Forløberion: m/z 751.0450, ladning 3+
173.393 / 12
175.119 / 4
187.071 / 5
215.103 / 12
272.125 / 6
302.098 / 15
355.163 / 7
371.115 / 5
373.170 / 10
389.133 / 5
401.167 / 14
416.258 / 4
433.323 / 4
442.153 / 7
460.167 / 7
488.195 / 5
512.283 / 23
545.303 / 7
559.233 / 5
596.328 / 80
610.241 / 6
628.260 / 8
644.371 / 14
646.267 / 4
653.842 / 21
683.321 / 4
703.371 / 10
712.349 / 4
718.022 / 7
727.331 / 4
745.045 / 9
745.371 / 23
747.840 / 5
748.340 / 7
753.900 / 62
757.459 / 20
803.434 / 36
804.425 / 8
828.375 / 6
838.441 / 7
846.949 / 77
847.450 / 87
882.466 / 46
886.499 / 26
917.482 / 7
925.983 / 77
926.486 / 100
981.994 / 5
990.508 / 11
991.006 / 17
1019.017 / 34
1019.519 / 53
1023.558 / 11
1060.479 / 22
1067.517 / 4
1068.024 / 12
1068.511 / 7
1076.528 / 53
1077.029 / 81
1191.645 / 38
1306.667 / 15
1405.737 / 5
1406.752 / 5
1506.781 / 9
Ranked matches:
1) VN[Deamidated]GESASVTVDPAHEIVQ[Deamidated]IQR (confidence 0.85)
2) VN[Deamidated]GESASVTVDPAHEIVQIQ[Deamidated]R (confidence 0.15)
The doubt is over which residue is modified.
Modifications: deamidation on N2 and deamidation on Q18 | Chemical formula: C95H155N27O36 | Intensity explained: 95% | Bond coverage: 18 of 20 | Source protein: Aminopeptidase (pepN, A0A0D8FXE1) | Residues: 62-82 | Neutral mass: 2250.113 Da | Residues whose order the peaks leave open: P12-A13, I19-Q20
Assigned peaks (best match):
926.49: y(17)^2 isotope
847.45: y(15)^2 isotope
1077.03: y(20)^2 isotope
596.33: y(10)^2
925.98: y(17)^2
846.95: y(15)^2
753.90: y(13)^2
1019.52: y(19)^2 isotope
1076.53: y(20)^2
882.47: y(16)^2
1191.65: y(10)
803.43: y(14)^2
1019.02: y(19)^2
886.50: y(7)
745.37: precursor-17^3
512.28: y(8)^2
1060.48: b(11)
653.84: y(11)^2
757.46: y(6)
991.01: y(18)^2 isotope
302.10: int N[Deamidated]GE
1306.67: y(11)
644.37: y(5)
401.17: b(4)
215.10: b(2)
1068.02: y(20)-17^2
990.51: y(18)^2
1023.56: y(8)
703.37: y(12)^2
373.17: a(4)
745.05: precursor-18^3
1506.78: y(13)
628.26: b(7)-18
545.30: y(4)
838.44: y(15)-17^2
748.34: b(15)^2 isotope
917.48: y(17)-17^2
718.02: y(20)^3
272.13: b(3)
828.38: b(9)-18
747.84: b(15)^2
981.99: y(18)-17^2
1406.75: y(12) isotope
488.20: b(5)
389.13: int N[Deamidated]GES
559.23: b(6)
187.07: int GE
1405.74: y(12)
646.27: b(7)
416.26: y(3)
175.12: y(1)
683.32: b(14)^2
1067.52: y(20)-18^2
727.33: b(8)-18

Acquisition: Origin (species): Ferrimicrobium acidiphilum DSM 19497. The protein sample was treated with trypsin for digestion. The measurements used Orbitrap Fusion as the mass spectrometer and HCD for fragmentation.